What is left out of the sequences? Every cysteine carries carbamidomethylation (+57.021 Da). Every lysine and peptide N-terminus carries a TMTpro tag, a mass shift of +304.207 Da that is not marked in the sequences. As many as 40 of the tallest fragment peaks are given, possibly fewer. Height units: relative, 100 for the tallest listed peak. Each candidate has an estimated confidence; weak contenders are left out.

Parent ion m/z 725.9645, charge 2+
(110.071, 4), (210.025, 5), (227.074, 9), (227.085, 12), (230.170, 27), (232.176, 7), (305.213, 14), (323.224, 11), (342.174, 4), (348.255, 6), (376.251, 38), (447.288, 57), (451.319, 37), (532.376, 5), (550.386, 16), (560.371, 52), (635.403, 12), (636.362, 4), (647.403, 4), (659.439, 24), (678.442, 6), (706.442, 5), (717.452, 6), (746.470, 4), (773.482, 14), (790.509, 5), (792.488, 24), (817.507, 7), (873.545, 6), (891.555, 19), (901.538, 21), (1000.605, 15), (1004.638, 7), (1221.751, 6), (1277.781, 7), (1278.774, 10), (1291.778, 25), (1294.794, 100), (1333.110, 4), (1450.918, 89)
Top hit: AAIVNQVK, 0.99
Mods: only the fixed ones
Molecular formula: C53[13C]14H117N13[15N]4O17
Theoretical neutral mass: 1449.9164 Da
Precursor error: -1.4 ppm
Matched intensity: 63%
Cleavages seen: 7 of 7
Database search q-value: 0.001
Termini: one end was not made by the enzyme
Residues whose order the peaks leave open: none
Peaks accounted for:
(110.071, 4) [?], (210.025, 5) [?], (227.074, 9) [?], (227.085, 12) [?], (230.170, 27) [?], (232.176, 7) [?], (305.213, 14) [cleaved tag], (323.224, 11) [?], (342.174, 4) [int. VNQ], (348.255, 6) [a1], (376.251, 38) [b1], (447.288, 57) [b2], (451.319, 37) [y1], (532.376, 5) [a3], (550.386, 16) [y2], (560.371, 52) [b3], (635.403, 12) [?], (636.362, 4) [?], (647.403, 4) [?], (659.439, 24) [b4], (678.442, 6) [y3], (706.442, 5) [?], (717.452, 6) [prec-NH3++], (746.470, 4) [?], (773.482, 14) [b5], (790.509, 5) [?], (792.488, 24) [y4], (817.507, 7) [?], (873.545, 6) [a6], (891.555, 19) [y5], (901.538, 21) [b6], (1000.605, 15) [b7], (1004.638, 7) [y6], (1221.751, 6) [?], (1277.781, 7) [?], (1278.774, 10) [?], (1291.778, 25) [?], (1294.794, 100) [?], (1333.110, 4) [?], (1450.918, 89) [prec]

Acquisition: Digestion: trypsin. Spectra from Orbitrap Exploris 480. Peaks come from MaxQuant's processed lists, in which most multiply charged fragments are given as 1+.